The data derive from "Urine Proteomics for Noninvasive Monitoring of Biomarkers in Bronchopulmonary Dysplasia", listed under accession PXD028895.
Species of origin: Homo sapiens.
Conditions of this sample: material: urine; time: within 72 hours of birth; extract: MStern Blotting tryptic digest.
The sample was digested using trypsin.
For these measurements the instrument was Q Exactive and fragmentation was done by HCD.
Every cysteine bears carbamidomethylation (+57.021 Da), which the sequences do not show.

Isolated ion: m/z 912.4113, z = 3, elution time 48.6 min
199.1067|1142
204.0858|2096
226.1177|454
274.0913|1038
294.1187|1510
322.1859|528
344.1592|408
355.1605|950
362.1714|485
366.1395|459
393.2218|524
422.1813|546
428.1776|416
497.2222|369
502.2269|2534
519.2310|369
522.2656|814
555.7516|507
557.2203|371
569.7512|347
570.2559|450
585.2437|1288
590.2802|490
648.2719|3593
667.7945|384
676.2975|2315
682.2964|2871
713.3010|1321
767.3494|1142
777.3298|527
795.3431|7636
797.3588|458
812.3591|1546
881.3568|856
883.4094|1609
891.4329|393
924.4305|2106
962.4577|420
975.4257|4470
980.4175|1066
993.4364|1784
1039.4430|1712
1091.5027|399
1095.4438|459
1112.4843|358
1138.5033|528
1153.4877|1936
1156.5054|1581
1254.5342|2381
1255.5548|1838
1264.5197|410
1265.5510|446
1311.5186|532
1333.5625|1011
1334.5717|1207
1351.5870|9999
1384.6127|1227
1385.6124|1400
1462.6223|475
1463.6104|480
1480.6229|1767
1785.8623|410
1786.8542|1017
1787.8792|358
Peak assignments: {"y11": 1351.5870, "b6": 795.3431, "b8-H2O": 975.4257, "b5": 648.2719, "y5": 682.2964, "internal PQEF": 502.2269, "y10": 1254.5342, "y11^2+": 676.2975, "y7": 924.4305, "y9": 1153.4877, "b10": 1255.5548, "b8": 993.4364, "y12": 1480.6229, "y8": 1039.4430, "b9": 1156.5054, "b2": 294.1187, "b11 M+1": 1385.6124, "b11": 1384.6127, "y11-NH3": 1334.5717, "internal PT": 199.1067, "y11-H2O": 1333.5625, "internal PQE": 355.1605, "y4": 522.2656, "y2": 322.1859, "b9-H2O": 1138.5033, "b6-H2O": 777.3298, "y3": 393.2218, "internal PTYVE": 590.2802, "internal PTY": 362.1714, "y12-NH3": 1463.6104, "y12-H2O": 1462.6223, "internal QP": 226.1177, "b9-H2O^2+ M+1": 570.2559, "internal PTND": 428.1776, "internal PTY-H2O": 344.1592, "internal PTNDE": 557.2203, "b8^2+": 497.2222, "b4": 519.2310, "b9-H2O^2+": 569.7512}
Proposed peptides:
1) (+27.99)-HQPQEFPTYVEPTNDEICEAFR [probable]
Modifications: formylation on the N-terminus
Elemental formula: C120H171N31O41S
Error: +5.5 ppm
Explained intensity: 77%
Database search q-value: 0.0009
Order not shown by the fragments: H1-Q2, P3-Q4, P7-T8, E16-I17, F21-R22